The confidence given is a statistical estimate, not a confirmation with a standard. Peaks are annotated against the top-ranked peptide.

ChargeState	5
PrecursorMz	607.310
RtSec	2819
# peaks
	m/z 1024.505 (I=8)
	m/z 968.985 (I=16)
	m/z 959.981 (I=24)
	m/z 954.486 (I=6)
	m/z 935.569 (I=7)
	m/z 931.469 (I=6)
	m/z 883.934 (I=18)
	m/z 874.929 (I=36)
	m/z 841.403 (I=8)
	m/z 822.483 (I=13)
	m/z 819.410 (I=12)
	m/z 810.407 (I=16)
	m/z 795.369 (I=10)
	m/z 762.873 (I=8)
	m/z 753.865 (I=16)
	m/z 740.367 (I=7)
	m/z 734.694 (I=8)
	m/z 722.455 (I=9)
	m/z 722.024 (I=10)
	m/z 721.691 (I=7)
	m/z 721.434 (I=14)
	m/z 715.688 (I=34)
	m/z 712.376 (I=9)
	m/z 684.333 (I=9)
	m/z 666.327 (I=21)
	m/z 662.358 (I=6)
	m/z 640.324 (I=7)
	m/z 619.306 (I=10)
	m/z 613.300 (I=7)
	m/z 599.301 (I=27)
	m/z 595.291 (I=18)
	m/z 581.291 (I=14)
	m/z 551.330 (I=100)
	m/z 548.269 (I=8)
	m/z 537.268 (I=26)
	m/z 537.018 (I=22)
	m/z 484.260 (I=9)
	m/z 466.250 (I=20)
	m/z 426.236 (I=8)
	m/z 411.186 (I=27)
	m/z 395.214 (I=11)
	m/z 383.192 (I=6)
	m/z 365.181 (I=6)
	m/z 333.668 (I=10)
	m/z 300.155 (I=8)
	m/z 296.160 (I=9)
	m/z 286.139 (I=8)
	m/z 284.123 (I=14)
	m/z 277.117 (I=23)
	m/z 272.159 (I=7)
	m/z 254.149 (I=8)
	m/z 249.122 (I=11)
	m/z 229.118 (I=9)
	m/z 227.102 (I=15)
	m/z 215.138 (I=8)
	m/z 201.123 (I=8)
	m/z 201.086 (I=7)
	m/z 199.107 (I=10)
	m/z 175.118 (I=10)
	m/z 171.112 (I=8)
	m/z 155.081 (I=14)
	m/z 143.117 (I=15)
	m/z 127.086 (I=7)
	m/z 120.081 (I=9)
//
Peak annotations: 874.929 (y15-H2O(2+)); 599.301 (b6); 411.186 (b4-H2O); 959.981 (y17-H2O(2+)); 666.327 (y6-H2O); 466.250 (y4-H2O); 595.291 (y5-H2O); 883.934 (y15(2+)); 753.865 (y13-H2O(2+)); 810.407 (y14-H2O(2+)); 968.985 (y17(2+)); 143.117 (int LG-CO); 227.102 (int PE); 284.123 (int GPE); 581.291 (b6-H2O); 155.081 (int GP); 819.410 (y14(2+)); 395.214 (y3-H2O); 722.024 (y19(3+) M+1); 199.107 (int PE-CO); 795.369 (y7-H2O); 333.668 (y6-H2O(2+)); 175.118 (y1); 684.333 (y6); 712.376 (b7); 484.260 (y4); 296.160 (b3-H2O); 229.118 (int LD); 1024.505 (y18-H2O(2+)); 201.123 (int IS); 171.112 (int LG); 300.155 (int ALD); 215.138 (int IT); 762.873 (y13(2+)); 286.139 (int DLG); 254.149 (int GIT-H2O); 272.159 (int GIT); 721.691 (y19(3+)); 613.300 (y5); 201.086 (b2); 127.086 (int GP-CO); 931.469 (y16-H2O(2+))
Top candidate: EALDLGITGPEGIEISRPEELEAEATHR
Estimated confidence: 0.90
PTMs: none
Formula: C129H210N36O48
Share of listed intensity explained: 60%
Backbone bonds with an ion: 12 of 27
Protein match: Dihydropyrimidinase-related protein 5 (DPYSL5, Q9BPU6)
Location: 204-231
Protein's organism: Homo sapiens
Neutral mass: 3031.514 Da
Order taken from the database: E1-A2, L3-G6, T8-G9, P10-E11, G12-I13, S16-E22, A25-H27

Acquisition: The biological material was derived from Homo sapiens. The protease here was trypsin. Precursor fragmentation: HCD.